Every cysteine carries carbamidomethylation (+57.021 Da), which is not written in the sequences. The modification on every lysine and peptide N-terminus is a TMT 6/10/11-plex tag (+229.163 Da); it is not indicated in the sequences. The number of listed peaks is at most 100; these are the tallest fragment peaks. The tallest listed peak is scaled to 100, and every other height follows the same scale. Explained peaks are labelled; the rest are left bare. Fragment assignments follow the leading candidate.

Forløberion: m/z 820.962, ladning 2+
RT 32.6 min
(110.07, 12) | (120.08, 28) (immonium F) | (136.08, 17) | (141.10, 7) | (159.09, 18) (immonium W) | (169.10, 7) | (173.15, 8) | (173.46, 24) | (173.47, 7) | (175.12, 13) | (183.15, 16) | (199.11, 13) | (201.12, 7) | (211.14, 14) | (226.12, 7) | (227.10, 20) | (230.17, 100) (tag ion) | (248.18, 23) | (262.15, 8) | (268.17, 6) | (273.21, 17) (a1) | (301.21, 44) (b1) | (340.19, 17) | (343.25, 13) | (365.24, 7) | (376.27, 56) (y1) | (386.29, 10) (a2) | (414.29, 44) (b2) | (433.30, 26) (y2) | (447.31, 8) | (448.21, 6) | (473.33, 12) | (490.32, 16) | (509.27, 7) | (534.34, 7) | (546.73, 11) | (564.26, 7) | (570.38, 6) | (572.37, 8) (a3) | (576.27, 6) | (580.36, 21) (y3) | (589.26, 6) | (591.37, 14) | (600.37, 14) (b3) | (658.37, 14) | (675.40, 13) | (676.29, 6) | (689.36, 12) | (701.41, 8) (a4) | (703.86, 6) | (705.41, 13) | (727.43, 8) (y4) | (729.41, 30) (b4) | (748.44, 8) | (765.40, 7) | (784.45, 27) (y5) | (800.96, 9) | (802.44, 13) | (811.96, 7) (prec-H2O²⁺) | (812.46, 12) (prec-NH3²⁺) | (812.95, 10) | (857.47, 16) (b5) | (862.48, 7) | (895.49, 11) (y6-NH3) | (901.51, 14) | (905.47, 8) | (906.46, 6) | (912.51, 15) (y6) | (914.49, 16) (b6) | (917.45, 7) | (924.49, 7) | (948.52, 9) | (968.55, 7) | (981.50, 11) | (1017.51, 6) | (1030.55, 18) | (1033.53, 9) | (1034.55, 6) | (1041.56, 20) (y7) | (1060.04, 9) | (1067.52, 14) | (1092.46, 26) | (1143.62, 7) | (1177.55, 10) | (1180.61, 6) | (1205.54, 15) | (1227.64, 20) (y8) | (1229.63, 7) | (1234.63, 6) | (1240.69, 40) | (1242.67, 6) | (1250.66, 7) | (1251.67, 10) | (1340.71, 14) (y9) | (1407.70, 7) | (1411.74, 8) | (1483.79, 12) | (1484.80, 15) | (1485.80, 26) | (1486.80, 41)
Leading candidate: ALWEQGFFGK
Match confidence: very high
Close rivals: none in contention
Modifications: only the fixed ones | Formula: C74[13C]8H119N15[15N]2O18 | Theoretical neutral mass: 1639.9128 Da | Bond coverage: 9 of 9 | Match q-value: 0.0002 | Protein match: tRNA-intron lyase (CTHT_0069270, G0SHA1) | Protein positions: 118-127 | Order not fixed by the main ion series: none

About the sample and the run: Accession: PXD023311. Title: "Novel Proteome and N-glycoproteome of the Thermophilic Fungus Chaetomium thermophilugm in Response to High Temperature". Species sampled: Thermochaetoides thermophila. Sample conditions: strain: CGMCC 3.17990; material: mycelium; medium: CCM medium; time: 3 days growth; temperature: 30, 50 and 55 °C mixed in one TMT set; fraction: 3. The digestion used trypsin. The mass spectrometer used was Q Exactive Plus, with HCD as the fragmentation method.